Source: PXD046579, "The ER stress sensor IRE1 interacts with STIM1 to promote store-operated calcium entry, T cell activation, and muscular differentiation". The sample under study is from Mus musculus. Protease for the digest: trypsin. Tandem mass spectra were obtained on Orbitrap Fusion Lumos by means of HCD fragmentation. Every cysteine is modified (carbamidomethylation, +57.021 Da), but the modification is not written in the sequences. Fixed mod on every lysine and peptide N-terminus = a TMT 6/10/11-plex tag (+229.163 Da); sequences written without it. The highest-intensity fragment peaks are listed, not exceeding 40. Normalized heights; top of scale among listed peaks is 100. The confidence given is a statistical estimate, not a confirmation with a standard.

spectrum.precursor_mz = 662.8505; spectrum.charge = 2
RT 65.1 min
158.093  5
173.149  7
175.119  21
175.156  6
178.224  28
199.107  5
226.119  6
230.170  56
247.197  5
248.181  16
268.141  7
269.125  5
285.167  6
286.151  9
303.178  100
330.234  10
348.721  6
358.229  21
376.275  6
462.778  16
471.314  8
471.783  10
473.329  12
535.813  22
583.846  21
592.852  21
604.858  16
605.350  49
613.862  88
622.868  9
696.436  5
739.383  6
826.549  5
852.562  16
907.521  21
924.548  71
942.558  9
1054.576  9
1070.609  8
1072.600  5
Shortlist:
1. QLS[Phospho]RIDQR 0.99
Molecular formula: C49[13C]4H95N17[15N]O19P | Mass error: +0.1 ppm | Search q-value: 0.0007 | From protein: Pre-rRNA-processing protein TSR1 homolog (Tsr1, Q5SWD9) | Location: 47-54 | Measured neutral mass: 1323.686 Da | Order taken from the database: S3-D6
Fragment ions:
303.178	y2
613.862	precursor-H3PO4++
924.548	b6-H3PO4
230.170	whole tag
358.229	b1
175.119	y1
462.778	b6-H3PO4++
330.234	a1
286.151	y2-NH3
471.314	b2
285.167	y2-H2O
348.721	b4-H3PO4++
696.436	b4-H3PO4
158.093	y1-NH3